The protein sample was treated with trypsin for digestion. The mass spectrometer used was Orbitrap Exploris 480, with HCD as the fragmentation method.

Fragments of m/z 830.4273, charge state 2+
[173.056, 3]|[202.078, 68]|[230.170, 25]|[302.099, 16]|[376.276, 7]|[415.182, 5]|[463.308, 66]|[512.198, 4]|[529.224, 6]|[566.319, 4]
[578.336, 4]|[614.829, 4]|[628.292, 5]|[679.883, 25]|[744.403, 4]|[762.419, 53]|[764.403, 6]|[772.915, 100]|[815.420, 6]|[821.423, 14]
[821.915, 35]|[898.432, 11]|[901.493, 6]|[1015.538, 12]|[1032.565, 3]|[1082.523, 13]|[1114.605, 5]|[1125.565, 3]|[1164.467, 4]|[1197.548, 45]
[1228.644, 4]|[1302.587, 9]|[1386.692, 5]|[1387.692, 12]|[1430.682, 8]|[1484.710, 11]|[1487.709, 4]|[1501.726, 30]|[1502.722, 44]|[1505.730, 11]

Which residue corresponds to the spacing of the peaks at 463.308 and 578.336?
With a residue mass of 115.027, aspartate (D) matches the gap of 115.028.

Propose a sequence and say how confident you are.
DGELNVNRPSDSK(tmt)
Confidence: secure

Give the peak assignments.
y1 376.276
y2 463.308
y3 578.336
y5 762.419
y7 1032.565
y8++ 566.319
y10++ 679.883
y11++ 744.403
y12++ 772.915
b2 173.056
b3 302.099
b4 415.182
b5 529.224
b6 628.292
b8 898.432
b10 1082.523
b11 1197.548
y6-NH3 901.493
y7-NH3 1015.538
y8-NH3 1114.605
y9-NH3 1228.644
y9-NH3++ 614.829
y12-NH3++ 764.403
b5-NH3 512.198
precursor-H2O++ 821.423
precursor-NH3++ 821.915
cleaved tag 230.170